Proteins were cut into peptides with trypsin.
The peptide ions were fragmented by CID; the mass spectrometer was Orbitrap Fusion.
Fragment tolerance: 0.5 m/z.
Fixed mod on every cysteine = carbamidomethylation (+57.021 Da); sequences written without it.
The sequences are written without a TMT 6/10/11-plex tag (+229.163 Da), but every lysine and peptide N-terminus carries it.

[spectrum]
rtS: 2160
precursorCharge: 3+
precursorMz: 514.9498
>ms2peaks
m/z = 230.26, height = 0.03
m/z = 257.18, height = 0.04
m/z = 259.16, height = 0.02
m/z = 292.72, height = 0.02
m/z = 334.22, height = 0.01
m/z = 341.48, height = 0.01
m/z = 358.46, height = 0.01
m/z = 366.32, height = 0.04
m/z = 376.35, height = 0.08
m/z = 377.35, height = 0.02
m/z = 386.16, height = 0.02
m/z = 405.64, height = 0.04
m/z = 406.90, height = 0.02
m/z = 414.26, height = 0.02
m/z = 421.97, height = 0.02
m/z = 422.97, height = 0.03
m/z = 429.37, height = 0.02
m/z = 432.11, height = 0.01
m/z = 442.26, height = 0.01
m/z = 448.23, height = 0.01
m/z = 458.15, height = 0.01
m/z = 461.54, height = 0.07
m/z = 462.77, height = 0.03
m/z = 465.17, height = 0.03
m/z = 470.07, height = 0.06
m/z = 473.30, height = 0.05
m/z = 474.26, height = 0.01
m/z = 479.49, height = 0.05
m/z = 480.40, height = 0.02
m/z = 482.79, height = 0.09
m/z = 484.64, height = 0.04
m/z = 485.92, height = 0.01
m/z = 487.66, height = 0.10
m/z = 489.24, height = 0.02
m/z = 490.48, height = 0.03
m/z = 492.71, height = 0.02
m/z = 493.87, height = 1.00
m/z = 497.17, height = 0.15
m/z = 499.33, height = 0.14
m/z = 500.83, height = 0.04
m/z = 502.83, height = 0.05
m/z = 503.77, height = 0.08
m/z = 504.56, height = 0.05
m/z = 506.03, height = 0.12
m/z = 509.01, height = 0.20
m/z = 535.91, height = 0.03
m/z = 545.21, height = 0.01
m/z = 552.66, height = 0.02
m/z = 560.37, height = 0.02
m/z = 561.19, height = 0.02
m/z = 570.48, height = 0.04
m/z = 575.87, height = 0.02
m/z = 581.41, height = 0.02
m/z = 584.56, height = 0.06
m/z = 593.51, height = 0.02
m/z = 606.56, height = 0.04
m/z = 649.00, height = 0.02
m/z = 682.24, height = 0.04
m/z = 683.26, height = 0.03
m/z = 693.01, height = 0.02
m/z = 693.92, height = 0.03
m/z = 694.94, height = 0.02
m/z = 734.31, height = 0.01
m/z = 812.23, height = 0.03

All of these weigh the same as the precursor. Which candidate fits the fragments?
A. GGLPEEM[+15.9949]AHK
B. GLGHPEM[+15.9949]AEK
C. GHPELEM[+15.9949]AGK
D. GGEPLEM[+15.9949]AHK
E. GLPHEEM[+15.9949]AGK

Answer: D
Match counts for b and y ions: 7 for A, 4 for B, 4 for C, 11 for D and 4 for E.

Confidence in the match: firm
Ion assignments:
ion	m/z
y1 +K	376.35
y6++	487.66
y7++ +P	535.91
b3 +GGE	473.30
b4 +P	570.48
parent-H2O+++	509.01
y1 iso1	377.35
b3 iso1	474.26